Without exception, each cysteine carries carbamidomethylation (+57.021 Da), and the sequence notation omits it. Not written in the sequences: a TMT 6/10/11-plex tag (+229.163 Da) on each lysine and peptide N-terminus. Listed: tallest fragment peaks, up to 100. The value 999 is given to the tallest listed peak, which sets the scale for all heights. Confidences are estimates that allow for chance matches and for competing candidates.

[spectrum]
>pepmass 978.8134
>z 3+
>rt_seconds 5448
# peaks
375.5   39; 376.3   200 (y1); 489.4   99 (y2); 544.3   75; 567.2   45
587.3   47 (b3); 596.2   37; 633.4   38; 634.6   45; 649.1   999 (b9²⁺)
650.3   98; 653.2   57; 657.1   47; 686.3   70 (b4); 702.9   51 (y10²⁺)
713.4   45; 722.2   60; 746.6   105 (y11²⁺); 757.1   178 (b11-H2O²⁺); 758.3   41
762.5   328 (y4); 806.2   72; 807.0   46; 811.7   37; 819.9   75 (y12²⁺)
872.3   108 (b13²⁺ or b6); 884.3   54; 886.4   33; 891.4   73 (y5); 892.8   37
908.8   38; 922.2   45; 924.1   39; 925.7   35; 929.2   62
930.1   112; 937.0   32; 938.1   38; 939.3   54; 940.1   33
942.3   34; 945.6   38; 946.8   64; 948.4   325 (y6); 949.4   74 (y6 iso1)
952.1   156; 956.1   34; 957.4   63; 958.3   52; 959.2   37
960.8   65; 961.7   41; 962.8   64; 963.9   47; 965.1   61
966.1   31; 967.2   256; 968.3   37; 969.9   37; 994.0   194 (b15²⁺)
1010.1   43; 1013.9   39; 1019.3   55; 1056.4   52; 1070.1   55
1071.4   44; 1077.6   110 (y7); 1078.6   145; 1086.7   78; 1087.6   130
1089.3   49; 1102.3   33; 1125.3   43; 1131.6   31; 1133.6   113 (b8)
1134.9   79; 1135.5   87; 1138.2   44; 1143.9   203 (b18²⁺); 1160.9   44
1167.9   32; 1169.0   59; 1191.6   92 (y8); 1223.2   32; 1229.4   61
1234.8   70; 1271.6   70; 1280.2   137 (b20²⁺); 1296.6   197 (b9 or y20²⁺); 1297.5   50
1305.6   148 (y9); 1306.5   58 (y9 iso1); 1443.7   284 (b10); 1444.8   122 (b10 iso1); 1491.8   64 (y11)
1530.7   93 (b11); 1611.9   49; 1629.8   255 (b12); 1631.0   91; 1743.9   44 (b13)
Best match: LEDVADM(+15.99)NYFSVNNEGEICIK
Assignment confidence: high, 99%
Also possible: none in contention
Mods: oxidation on M7
Chemical formula: C121[13C]8H202N28[15N]2O43S2
Monoisotopic mass: 2933.4193 Da
Intensity explained: 54%
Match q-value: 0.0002
From protein: Long-chain-fatty-acid--CoA ligase 5 (Acsl5, Q8JZR0)
Position in protein: 476-496

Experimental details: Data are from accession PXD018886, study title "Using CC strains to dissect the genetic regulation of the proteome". Source organism: Mus musculus. Liver proteomes from male and female mice of 58 Collaborative Cross inbred strains were profiled to study genetic and sex regulation of protein abundance and map protein QTLs. Samples were multiplexed in twelve TMT11plex sets with a pooled reference channel, each fractionated before LC-MS/MS. Conditions of this sample: material: liver; strain: Collaborative Cross inbred strains (mixed); mixed: 10 Collaborative Cross mice of both sexes plus pooled reference channel. The proteins had been digested by trypsin. Recorded with CID fragmentation (instrument: Orbitrap Fusion Lumos). Fragments were measured at unit resolution, so match them within 0.5 m/z.